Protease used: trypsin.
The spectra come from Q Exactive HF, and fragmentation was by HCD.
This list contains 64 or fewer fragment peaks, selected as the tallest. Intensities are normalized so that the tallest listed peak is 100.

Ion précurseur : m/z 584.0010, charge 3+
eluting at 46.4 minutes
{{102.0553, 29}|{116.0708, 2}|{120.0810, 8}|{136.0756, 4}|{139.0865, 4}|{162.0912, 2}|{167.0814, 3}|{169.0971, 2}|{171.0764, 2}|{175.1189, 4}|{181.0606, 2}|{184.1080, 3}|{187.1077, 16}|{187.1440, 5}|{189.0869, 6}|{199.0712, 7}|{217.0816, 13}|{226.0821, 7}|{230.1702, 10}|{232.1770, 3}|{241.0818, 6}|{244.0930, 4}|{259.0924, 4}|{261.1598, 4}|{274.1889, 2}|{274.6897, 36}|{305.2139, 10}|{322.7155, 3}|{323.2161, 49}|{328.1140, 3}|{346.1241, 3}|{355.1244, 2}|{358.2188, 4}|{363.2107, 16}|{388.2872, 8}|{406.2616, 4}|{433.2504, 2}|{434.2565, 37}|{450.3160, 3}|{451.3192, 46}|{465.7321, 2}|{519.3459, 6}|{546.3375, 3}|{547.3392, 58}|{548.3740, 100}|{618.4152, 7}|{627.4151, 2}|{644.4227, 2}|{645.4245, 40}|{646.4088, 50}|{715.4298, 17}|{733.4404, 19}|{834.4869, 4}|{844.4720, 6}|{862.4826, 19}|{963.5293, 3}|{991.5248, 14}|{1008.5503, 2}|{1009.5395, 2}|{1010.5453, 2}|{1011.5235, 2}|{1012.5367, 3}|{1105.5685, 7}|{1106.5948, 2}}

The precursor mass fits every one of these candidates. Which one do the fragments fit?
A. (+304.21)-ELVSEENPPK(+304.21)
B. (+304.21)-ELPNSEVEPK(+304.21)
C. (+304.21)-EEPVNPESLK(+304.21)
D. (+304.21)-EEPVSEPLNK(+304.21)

(A)
Per candidate, the matched b and y ions number 12 for A, 6 for B, 2 for C and 2 for D.

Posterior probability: 99%
Identified fragments: {"y2": 548.3740, "b2": 547.3392, "b3": 646.4088, "y3^2+": 323.2161, "y1": 451.3192, "y3": 645.4245, "b1": 434.2565, "y2^2+": 274.6897, "imm E": 102.0553, "b5": 862.4826, "b4": 733.4404, "b4-H2O": 715.4298, "internal VS": 187.1077, "b6": 991.5248, "internal SE": 217.0816, "cleaved tag": 305.2139, "a3": 618.4152, "internal SE-H2O": 199.0712, "b7": 1105.5685, "internal EN-H2O": 226.0821, "b5-H2O": 844.4720, "a2": 519.3459, "internal SE-CO": 189.0869, "internal EE-H2O": 241.0818, "a5": 834.4869, "a1": 406.2616, "internal EN": 244.0930, "internal EE": 259.0924, "internal SEE-H2O": 328.1140, "a6": 963.5293, "internal SEE": 346.1241, "y3-H2O": 627.4151, "internal VS-H2O": 169.0971}